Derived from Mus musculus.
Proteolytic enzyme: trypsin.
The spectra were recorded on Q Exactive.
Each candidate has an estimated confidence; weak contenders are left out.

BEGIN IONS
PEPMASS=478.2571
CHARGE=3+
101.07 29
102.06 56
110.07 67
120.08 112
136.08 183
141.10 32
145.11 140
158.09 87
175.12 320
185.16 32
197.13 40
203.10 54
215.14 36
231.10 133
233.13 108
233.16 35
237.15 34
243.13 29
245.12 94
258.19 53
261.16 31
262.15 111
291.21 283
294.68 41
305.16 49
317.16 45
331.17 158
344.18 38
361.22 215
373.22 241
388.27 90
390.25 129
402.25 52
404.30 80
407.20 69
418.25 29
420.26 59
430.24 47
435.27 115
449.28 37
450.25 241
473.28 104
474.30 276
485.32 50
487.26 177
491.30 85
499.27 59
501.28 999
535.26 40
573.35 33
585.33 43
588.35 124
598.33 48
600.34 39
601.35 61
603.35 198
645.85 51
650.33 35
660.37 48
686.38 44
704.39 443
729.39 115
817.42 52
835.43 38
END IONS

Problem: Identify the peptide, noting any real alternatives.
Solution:
#1 (+144.10)-LDQPMTEIVSR (prob. 0.99)

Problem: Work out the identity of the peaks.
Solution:
  101.07 imm Q
  102.06 imm E
  145.11 whole tag
  158.09 y1-NH3
  175.12 y1
  203.10 internal TE-CO
  215.14 internal EI-CO
  231.10 internal TE
  243.13 internal EI
  245.12 y2-NH3
  258.19 b1
  262.15 y2
  344.18 internal TEI
  361.22 y3
  373.22 b2
  473.28 a3
  474.30 y4
  501.28 b3
  585.33 y5-H2O
  598.33 b4
  603.35 y5
  686.38 y6-H2O
  704.39 y6
  817.42 y7-H2O
  835.43 y7